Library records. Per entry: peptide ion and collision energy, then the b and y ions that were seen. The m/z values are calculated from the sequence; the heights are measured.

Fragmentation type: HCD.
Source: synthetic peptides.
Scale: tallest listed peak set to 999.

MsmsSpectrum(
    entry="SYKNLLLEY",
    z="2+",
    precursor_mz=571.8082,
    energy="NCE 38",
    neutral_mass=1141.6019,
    peaks=[
    (182.081,999,"y1"),
    (251.103,53,"b2"),
    (311.124,63,"y2"),
    (360.208,21,"b6(2+)"),
    (379.198,74,"b3"),
    (424.208,11,"y3"),
    (493.241,168,"b4"),
    (606.325,431,"b5"),
    (719.409,326,"b6"),
    (832.493,74,"b7"),
    (892.514,21,"y7")
]
)

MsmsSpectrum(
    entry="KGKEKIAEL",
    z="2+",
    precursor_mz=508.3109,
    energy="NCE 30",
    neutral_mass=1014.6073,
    peaks=[
    (132.102,110,"y1"),
    (186.124,80,"b2"),
    (261.145,70,"y2"),
    (314.219,40,"b3"),
    (332.182,70,"y3"),
    (378.242,90,"b7(2+)"),
    (415.753,30,"y7(2+)"),
    (442.764,999,"b8(2+)"),
    (443.261,519,"b4"),
    (444.263,50,"y8(2+)"),
    (571.356,80,"b5"),
    (573.361,50,"y5"),
    (684.440,170,"b6"),
    (702.403,80,"y6"),
    (755.477,230,"b7"),
    (830.498,80,"y7"),
    (884.520,100,"b8"),
    (887.520,410,"y8")
]
)

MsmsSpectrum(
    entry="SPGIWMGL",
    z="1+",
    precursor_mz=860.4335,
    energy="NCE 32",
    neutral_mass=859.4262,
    peaks=[
    (185.092,190,"b2"),
    (189.123,50,"y2"),
    (242.114,999,"b3"),
    (320.164,150,"y3"),
    (355.198,769,"b4"),
    (506.243,390,"y4"),
    (541.277,709,"b5"),
    (672.317,430,"b6"),
    (729.339,90,"b7"),
    (773.401,100,"y7")
]
)

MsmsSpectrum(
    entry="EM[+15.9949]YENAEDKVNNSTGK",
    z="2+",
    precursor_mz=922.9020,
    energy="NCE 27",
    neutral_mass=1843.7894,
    peaks=[
    (147.113,115,"y1"),
    (204.134,448,"y2"),
    (277.085,461,"b2"),
    (305.182,384,"y3"),
    (392.214,359,"y4"),
    (440.149,243,"b3"),
    (506.257,256,"y5"),
    (569.191,166,"b4"),
    (620.300,756,"y6"),
    (638.810,384,"y12(2+)"),
    (683.234,115,"b5"),
    (703.331,243,"y13(2+)"),
    (719.368,435,"y7"),
    (727.299,64,"b12(2+)"),
    (754.271,243,"b6"),
    (770.815,51,"b13(2+)"),
    (784.863,999,"y14(2+)"),
    (847.463,628,"y8"),
    (849.849,64,"b15(2+)"),
    (858.381,371,"y15(2+)"),
    (962.490,538,"y9"),
    (998.341,179,"b8"),
    (1091.533,679,"y10"),
    (1126.436,64,"b9"),
    (1162.570,563,"y11"),
    (1225.504,205,"b10"),
    (1276.613,845,"y12"),
    (1339.547,115,"b11"),
    (1405.655,371,"y13"),
    (1453.590,154,"b12"),
    (1568.719,410,"y14")
]
)

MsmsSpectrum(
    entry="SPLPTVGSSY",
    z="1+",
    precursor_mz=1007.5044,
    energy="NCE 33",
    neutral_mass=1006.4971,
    peaks=[
    (182.081,30,"y1"),
    (185.092,230,"b2"),
    (269.113,110,"y2"),
    (298.176,589,"b3"),
    (356.145,50,"y3"),
    (395.229,100,"b4"),
    (413.167,60,"y4"),
    (496.277,170,"b5"),
    (512.235,230,"y5"),
    (595.345,150,"b6"),
    (613.283,60,"y6"),
    (652.366,50,"b7"),
    (710.336,999,"y7"),
    (739.398,30,"b8"),
    (823.420,60,"y8"),
    (826.430,10,"b9"),
    (920.472,20,"y9")
]
)

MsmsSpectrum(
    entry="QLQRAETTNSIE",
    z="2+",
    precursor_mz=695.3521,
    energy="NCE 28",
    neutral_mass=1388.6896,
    peaks=[
    (148.060,351,"y1"),
    (242.150,92,"b2"),
    (261.145,462,"y2"),
    (348.177,92,"y3"),
    (370.208,37,"b3"),
    (414.222,55,"b7(2+)"),
    (462.219,37,"y4"),
    (464.746,74,"b8(2+)"),
    (521.767,222,"b9(2+)"),
    (526.310,55,"b4"),
    (563.267,37,"y5"),
    (565.283,999,"b10(2+)"),
    (597.347,74,"b5"),
    (621.826,92,"b11(2+)"),
    (664.315,55,"y6"),
    (726.389,314,"b6"),
    (827.437,204,"b7"),
    (928.485,259,"b8"),
    (1020.496,55,"y9"),
    (1042.528,296,"b9"),
    (1129.560,629,"b10"),
    (1148.554,92,"y10"),
    (1242.644,74,"b11"),
    (1261.638,19,"y11")
]
)

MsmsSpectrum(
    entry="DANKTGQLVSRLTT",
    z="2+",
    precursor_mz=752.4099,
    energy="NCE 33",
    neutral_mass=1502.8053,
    peaks=[
    (120.066,20,"y1"),
    (187.071,230,"b2"),
    (221.113,40,"y2"),
    (301.114,160,"b3"),
    (429.209,130,"b4"),
    (490.298,80,"y4"),
    (530.257,260,"b5"),
    (577.330,380,"y5"),
    (585.815,150,"b11(2+)"),
    (587.278,60,"b6"),
    (602.356,300,"y11(2+)"),
    (642.357,120,"b12(2+)"),
    (659.378,160,"y12(2+)"),
    (676.399,330,"y6"),
    (692.881,130,"b13(2+)"),
    (694.896,100,"y13(2+)"),
    (715.337,40,"b7"),
    (789.483,320,"y7"),
    (828.421,40,"b8"),
    (917.541,150,"y8"),
    (927.489,30,"b9"),
    (974.563,979,"y9"),
    (1075.611,999,"y10"),
    (1170.623,10,"b11"),
    (1203.706,90,"y11"),
    (1317.749,20,"y12")
]
)

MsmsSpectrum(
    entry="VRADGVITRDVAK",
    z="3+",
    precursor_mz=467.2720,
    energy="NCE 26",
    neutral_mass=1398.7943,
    peaks=[
    (147.113,250,"y1"),
    (317.218,125,"y3"),
    (542.299,500,"b10(2+)"),
    (591.833,250,"b11(2+)"),
    (598.331,125,"b6"),
    (627.352,999,"b12(2+)")
]
)

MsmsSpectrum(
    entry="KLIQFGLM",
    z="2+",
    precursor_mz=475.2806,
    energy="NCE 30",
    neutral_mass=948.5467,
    peaks=[
    (150.058,999,"y1"),
    (242.186,50,"b2"),
    (263.142,250,"y2"),
    (315.702,30,"b5(2+)"),
    (320.164,40,"y3"),
    (344.213,110,"b6(2+)"),
    (355.270,170,"b3"),
    (467.232,110,"y4"),
    (483.329,170,"b4"),
    (595.291,50,"y5"),
    (630.397,80,"b5"),
    (687.419,519,"b6"),
    (800.503,529,"b7")
]
)